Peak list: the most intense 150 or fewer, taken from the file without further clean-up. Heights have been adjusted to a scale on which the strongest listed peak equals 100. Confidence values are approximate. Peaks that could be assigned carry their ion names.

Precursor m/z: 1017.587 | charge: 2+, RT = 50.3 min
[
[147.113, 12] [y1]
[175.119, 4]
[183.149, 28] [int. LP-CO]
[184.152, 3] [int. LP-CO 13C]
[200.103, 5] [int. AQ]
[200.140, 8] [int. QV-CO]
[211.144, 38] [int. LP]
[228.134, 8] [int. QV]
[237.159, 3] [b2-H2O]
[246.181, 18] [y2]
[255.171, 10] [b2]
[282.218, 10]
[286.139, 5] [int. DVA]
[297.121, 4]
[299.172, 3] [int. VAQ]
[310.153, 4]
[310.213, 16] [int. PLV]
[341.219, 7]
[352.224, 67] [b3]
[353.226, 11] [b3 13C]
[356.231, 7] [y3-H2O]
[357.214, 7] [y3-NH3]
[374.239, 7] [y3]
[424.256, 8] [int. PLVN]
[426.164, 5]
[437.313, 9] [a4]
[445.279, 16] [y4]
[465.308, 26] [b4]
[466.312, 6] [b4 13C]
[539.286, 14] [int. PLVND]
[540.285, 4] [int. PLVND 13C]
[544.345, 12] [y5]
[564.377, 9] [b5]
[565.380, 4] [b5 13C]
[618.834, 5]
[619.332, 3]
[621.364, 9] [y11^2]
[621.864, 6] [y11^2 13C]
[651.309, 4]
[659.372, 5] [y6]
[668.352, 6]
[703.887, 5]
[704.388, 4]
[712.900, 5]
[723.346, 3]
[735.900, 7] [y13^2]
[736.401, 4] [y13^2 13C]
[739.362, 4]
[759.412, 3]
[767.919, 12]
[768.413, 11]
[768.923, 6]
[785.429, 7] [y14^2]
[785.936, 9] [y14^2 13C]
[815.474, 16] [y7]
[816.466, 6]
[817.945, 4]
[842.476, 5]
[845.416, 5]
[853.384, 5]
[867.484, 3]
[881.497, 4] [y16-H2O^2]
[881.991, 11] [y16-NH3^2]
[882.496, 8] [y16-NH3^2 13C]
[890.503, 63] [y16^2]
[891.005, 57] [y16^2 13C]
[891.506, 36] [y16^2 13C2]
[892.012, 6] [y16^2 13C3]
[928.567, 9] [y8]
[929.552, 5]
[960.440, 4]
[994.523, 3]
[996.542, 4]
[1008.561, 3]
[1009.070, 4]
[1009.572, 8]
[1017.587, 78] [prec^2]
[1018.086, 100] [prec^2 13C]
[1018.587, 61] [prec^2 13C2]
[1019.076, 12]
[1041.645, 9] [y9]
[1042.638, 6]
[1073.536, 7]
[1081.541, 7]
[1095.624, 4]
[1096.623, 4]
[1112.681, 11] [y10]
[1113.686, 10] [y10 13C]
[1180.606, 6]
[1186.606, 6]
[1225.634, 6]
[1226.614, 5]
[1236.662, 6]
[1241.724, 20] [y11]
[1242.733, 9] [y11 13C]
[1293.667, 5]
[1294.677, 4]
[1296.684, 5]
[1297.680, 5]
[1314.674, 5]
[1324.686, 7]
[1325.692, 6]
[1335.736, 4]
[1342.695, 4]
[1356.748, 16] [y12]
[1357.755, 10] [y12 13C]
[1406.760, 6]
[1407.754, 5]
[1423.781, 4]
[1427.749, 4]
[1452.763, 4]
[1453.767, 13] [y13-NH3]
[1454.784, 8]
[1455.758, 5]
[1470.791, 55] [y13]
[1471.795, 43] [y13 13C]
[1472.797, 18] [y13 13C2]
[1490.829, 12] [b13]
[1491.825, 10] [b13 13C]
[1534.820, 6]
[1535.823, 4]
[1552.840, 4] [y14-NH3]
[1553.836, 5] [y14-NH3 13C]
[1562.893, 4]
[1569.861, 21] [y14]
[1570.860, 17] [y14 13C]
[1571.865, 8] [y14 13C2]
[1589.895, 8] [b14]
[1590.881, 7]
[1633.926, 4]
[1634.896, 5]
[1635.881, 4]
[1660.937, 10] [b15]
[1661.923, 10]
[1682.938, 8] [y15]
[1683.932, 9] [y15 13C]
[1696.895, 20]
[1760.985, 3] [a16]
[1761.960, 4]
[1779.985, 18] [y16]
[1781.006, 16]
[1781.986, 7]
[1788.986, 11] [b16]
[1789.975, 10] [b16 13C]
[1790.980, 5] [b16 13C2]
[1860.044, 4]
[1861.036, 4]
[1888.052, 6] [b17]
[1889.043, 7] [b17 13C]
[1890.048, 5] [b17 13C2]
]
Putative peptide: (fo)-LLPLVNDEALIRDVAQVK 90%
Modifications: formylation on the N-terminus
Elemental formula: C91H156N24O28
Share of listed intensity explained: 75%
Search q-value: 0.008
Observed mass: 2033.159 Da
Residues the ladder does not order: L1-L2

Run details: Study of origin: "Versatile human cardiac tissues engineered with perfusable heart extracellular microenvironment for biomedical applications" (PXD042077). This one is from Sus scrofa domesticus. Decellularized porcine heart extracellular matrix (HEM) hydrogel, used as a scaffold for engineered human cardiac tissues, was profiled by bottom-up proteomics. The design tests reproducibility across production batches from one donor (A#1–A#3) and across different donor hearts (A, B, C). Sample details: material: decellularized heart extracellular matrix hydrogel. Digestion of the proteins employed trypsin. Instrument = Q Exactive HF; fragmentation = HCD.